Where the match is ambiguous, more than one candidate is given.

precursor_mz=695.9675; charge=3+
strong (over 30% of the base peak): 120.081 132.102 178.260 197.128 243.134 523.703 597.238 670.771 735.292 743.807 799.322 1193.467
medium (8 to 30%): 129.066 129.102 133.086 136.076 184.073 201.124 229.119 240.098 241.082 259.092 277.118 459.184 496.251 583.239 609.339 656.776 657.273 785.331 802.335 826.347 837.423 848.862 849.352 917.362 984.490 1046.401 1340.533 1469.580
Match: DRDHFMDEFFEQVEEI
How sure: confident
Chemical formula: C92H128N22O32S
Precursor mass error: +1.0 ppm
Protein: Syntaxin-1B (STX1B, P61266)
Taxon: Homo sapiens
Ion assignments:
y1	132.10
b6	802.34
b7	917.36
b7 2+	459.18
b8	1046.40
b8 2+	523.70
b9	1193.47
b9 2+	597.24
b10	1340.53
b10 2+	670.77
b11	1469.58
b11 2+	735.29
b12 2+	799.32
b13 2+	848.86
y2-H2O	243.13
int. VE-CO	201.12
int. VE	229.12
int. EE-H2O	241.08
int. EE	259.09
int. EF	277.12
imm F	120.08

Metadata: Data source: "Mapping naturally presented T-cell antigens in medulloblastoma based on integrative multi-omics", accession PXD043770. Taxon: Homo sapiens. Sample details: material: brain tumor tissue; clinical group: medulloblastoma; extract: HLA class II immunoprecipitation (Tü39 and L243). The peptides under study were measured in the absence of a protease digestion step. Fragmentation by HCD; spectra measured on Orbitrap Fusion Lumos.